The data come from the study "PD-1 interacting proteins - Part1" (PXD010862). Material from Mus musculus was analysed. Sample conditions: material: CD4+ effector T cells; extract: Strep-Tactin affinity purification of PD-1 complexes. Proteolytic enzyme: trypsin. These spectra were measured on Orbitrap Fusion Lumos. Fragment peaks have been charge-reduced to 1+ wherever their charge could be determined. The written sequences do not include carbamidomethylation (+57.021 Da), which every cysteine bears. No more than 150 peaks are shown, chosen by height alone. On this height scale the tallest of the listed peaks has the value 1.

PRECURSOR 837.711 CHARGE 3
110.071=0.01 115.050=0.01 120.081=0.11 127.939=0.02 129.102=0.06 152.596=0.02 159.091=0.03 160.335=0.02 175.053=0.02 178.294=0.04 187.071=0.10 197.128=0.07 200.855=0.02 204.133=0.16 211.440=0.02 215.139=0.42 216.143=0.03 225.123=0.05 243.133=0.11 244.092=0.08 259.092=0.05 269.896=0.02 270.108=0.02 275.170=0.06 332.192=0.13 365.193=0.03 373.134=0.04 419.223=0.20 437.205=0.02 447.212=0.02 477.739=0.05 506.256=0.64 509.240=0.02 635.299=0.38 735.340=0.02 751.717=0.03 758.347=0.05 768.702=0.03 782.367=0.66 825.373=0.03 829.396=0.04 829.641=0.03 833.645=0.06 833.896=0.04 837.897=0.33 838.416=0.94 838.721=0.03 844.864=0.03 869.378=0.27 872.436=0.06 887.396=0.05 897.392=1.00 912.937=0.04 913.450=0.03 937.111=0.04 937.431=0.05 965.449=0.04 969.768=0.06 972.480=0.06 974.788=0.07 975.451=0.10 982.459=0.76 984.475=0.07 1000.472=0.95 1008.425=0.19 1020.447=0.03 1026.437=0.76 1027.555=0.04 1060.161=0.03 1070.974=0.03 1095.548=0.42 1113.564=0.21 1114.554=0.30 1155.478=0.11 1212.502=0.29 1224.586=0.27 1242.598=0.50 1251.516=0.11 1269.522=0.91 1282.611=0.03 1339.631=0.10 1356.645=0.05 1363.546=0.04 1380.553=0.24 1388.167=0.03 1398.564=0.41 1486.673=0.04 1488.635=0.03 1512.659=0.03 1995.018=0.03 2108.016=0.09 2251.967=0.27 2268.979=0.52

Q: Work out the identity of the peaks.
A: 897.392 (y9), 1000.472 (b8), 1269.522 (y13), 982.459 (b8-H2O), 1026.437 (y10), 782.367 (y8), 506.256 (y6), 2268.979 (y21), 1242.598 (b10), 215.139 (a2), 1095.548 (b9-H2O), 1398.564 (y14), 635.299 (y7), 1212.502 (y12), 869.378 (b7-H2O), 1224.586 (b10-H2O), 2251.967 (y21-NH3), 1380.553 (y14-H2O), 1113.564 (b9), 419.223 (y5), 1008.425 (y10-H2O), 204.133 (y2), 332.192 (y4), 120.081 (imm F), 243.133 (b2), 1155.478 (y11), 1251.516 (y13-H2O), 187.071 (int(EG)), 244.092 (int(EGG)), 275.170 (y3), 129.102 (y1-H2O), 972.480 (a8), 1356.645 (b12), 259.092 (int(Q(deam)E)), 887.396 (b7), 225.123 (b2-H2O), 373.134 (int(EGGQ(deam))), 216.143 (a2 iso1), 365.193 (int(HNL)), 115.050 (int(GG)), 110.071 (imm H)

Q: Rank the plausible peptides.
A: EIETYHNLLEGGQ(deam)EDFESSGAGK
Est. probability: 99%
Next best: nothing close

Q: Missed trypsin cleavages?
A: No site was missed.

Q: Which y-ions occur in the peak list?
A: y2, y3, y4, y5, y6, y7, y8, y9, y10, y11, y12, y13, y14 and y21.

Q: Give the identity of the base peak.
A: m/z: 897.392 | Ion: y9 | Description: the last 9 residues (DFESSGAGK), charge 1+